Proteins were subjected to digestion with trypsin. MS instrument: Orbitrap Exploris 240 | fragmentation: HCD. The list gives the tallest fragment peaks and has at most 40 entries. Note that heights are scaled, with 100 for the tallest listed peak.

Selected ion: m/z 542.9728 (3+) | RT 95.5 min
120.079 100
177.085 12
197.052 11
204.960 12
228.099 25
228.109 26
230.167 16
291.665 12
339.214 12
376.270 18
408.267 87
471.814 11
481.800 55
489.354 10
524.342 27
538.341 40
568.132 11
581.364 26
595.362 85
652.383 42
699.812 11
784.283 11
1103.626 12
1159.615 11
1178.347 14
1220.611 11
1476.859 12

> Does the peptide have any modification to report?
Yep: a TMT 6/10/11-plex tag on the N-terminus and a TMT 6/10/11-plex tag on K2.

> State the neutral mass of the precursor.
(m/z − 1.00728) × 3 = 1625.897 Da.

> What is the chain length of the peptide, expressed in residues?
Residues: 10.

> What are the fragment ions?
y(2) +SA 177.085, b(3)^2+ +[+229.1629]-LK[+229.1629]D 408.267, b(4)^2+ +F 481.800, b(5)^2+ +L 538.341, b(6)^2+ +N 595.362, b(7)^2+ +N 652.383, Imm-F 120.079, cleaved tag 230.167

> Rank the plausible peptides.
* [+229.1629]-LK[+229.1629]DFLNNFSA, confident, 99%

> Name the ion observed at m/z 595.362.
Peak m/z 595.362 -> b(6)^2+: the first 6 residues (LKDFLN), charge 2+.

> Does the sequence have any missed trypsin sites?
The peptide has 1, after K2.

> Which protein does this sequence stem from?
Lysophospholipase D GDPD1 (Gdpd1, Q9CRY7), residues 305 to 314.

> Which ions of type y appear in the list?
y2.